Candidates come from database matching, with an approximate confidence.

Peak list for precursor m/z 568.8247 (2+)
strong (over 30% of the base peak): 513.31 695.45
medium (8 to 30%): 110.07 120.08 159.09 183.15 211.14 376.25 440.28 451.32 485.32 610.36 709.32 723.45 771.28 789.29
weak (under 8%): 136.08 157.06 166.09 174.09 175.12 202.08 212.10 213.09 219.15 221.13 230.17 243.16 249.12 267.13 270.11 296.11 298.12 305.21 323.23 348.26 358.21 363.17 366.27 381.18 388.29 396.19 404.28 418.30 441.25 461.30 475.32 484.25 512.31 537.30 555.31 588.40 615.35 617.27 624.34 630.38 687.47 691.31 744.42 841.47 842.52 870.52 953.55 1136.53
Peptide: [+304.2071]-AHPLFTF
Certainty: confident
Lower-ranked matches: none in contention
Modified residues: a TMTpro tag on the N-terminus
Chemical formula: C50[13C]7H82N10[15N]2O12
Mass error: -0.2 ppm
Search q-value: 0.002
Precursor neutral mass: 1135.635 Da
Stretches of unproven order: none
Labelled peaks: 166.09 (y1); 267.13 (y2); 624.34 (y5); 376.25 (b1); 513.31 (b2); 610.36 (b3); 723.45 (b4); 870.52 (b5); 249.12 (y2-H2O); 396.19 (y3-H2O); 953.55 (b6-H2O); 348.26 (a1); 485.32 (a2); 695.45 (a4); 842.52 (a5); 183.15 (int PL-CO); 211.14 (int PL); 358.21 (int PLF); 110.07 (Imm-H); 120.08 (Imm-F); 305.21 (tag ion)

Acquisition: Material from Rattus norvegicus was analysed. Conditions of this sample: material: hippocampus; time: aged (70 weeks old at start); tmt mix: ethanol gavage and water gavage rats; fraction: 14. Proteolytic enzyme: trypsin. The mass spectrometer was Q Exactive HF.